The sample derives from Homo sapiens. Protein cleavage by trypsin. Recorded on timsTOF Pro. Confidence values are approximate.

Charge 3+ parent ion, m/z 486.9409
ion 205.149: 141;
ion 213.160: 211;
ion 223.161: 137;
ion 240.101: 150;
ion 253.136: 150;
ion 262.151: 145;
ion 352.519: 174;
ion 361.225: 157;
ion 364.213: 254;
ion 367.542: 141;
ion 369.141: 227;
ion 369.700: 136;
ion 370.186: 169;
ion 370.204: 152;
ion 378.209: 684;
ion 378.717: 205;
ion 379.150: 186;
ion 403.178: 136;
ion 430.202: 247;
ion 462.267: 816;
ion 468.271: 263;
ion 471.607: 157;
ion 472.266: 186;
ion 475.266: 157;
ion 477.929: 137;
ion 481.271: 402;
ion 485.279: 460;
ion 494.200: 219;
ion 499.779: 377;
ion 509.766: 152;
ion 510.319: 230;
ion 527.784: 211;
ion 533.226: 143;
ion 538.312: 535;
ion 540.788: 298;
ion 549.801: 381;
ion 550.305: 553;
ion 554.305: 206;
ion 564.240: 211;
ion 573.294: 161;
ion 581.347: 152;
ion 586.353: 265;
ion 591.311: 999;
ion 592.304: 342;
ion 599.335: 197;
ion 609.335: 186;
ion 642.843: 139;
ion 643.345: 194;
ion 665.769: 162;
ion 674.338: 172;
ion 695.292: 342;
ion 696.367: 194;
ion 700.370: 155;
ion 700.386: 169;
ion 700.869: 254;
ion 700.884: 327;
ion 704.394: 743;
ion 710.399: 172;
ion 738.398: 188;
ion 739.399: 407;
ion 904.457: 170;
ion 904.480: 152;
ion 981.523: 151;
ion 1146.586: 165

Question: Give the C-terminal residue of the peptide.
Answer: That is arginine (R).

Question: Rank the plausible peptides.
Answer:
* RRLEAELETVSR	99%

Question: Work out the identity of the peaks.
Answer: 262.15 [y2], 361.23 [y3], 369.70 [b6-NH3^2], 378.21 [b6^2], 462.27 [y4], 481.27 [precursor-NH3^3], 538.31 [b4-NH3], 540.79 [b9-H2O^2], 549.80 [b9^2], 573.29 [y5-H2O], 591.31 [y5], 599.34 [b10^2], 609.34 [b5-NH3], 642.84 [b11^2], 643.35 [y11-NH3^2], 704.39 [y6], 738.40 [b6-NH3], 904.48 [y8], 1146.59 [y10]

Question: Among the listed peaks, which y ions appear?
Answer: y2, y3, y4, y5, y6, y8 and y10.

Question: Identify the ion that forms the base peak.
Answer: What appears at m/z 591.311 is y5, namely the last 5 residues (ETVSR), charge 1+.

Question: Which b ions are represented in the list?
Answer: b6, b9, b10 and b11.